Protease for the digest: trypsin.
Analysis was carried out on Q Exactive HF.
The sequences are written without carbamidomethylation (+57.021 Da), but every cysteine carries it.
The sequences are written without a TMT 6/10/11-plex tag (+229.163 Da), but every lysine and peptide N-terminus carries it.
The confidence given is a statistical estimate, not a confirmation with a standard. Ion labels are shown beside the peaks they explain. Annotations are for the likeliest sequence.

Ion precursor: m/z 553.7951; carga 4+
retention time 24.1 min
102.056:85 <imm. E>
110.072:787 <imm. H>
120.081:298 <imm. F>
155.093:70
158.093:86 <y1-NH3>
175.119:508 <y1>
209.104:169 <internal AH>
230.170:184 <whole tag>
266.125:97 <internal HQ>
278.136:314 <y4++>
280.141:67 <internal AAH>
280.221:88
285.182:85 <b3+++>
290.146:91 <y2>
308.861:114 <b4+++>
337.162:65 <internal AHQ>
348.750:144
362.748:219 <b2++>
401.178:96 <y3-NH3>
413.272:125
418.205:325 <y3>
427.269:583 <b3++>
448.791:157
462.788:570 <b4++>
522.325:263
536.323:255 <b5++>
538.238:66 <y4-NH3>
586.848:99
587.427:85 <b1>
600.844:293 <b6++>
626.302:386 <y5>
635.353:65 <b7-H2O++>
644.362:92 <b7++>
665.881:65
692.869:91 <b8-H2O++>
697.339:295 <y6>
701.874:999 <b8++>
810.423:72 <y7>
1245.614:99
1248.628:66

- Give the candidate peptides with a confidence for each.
  1) KHEAFESDLAAHQDR (99%)